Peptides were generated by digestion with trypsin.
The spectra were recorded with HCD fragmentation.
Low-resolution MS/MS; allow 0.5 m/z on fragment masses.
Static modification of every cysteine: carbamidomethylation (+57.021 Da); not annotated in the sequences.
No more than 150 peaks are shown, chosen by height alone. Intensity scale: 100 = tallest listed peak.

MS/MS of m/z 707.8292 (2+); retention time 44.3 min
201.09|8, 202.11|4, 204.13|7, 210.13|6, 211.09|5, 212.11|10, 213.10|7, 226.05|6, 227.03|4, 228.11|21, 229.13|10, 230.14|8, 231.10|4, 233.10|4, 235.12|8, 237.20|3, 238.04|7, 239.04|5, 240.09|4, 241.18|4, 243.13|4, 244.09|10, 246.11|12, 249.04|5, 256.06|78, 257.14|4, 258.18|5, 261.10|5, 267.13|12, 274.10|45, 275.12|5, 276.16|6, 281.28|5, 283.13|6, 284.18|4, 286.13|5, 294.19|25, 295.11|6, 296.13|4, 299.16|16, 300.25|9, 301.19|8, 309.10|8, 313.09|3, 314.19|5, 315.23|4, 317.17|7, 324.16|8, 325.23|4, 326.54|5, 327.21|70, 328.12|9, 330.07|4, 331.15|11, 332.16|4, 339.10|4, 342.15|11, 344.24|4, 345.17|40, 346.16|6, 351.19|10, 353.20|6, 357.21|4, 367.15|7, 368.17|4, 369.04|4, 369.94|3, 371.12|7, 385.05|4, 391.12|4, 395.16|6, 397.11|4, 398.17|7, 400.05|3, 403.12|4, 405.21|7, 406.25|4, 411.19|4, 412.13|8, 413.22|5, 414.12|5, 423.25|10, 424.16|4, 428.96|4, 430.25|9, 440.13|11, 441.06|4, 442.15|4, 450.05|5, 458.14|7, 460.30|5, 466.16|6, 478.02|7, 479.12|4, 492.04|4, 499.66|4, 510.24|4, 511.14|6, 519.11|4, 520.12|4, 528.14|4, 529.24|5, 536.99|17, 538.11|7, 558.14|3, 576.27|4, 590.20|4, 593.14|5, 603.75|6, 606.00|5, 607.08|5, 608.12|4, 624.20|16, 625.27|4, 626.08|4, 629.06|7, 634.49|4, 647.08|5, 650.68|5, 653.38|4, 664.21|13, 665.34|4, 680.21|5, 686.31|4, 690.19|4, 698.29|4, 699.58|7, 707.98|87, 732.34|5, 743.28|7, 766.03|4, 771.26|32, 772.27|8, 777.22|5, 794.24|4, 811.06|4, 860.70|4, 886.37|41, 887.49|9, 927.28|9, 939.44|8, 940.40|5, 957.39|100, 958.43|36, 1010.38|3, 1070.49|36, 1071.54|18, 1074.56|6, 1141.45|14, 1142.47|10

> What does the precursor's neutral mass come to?
The calculation (m/z − 1.00728) × 2 returns 1413.644 Da.

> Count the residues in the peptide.
The peptide is 13 residues long.

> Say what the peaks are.
  294.19 y_2
  423.25 y_3
  536.99 y_4
  624.20 y_5
  771.26 y_6
  886.37 y_7
  957.39 y_8
  1070.49 y_9
  1141.45 y_10
  274.10 b_3
  345.17 b_4
  458.14 b_5
  529.24 b_6
  256.06 b_3-H2O
  327.21 b_4-H2O
  440.13 b_5-H2O
  246.11 a_3
  430.25 a_5
  424.16 y_3 13C
  441.06 b_5-H2O 13C
  538.11 y_4 13C
  625.27 y_5 13C
  772.27 y_6 13C
  887.49 y_7 13C
  958.43 y_8 13C
  1071.54 y_9 13C
  1142.47 y_10 13C

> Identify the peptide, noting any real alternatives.
DGTAIADFSNEFK
Confidence in the match: almost certain

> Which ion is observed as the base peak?
The signal at m/z 957.39 corresponds to y_8, namely the last 8 residues (ADFSNEFK), charge 1+.

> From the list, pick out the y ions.
y2, y3, y4, y5, y6, y7, y8, y9 and y10.

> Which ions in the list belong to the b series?
b3, b4, b5 and b6.

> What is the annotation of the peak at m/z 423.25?
The peak at m/z 423.25 is the ion y_3, which here means the last 3 residues (EFK), charge 1+.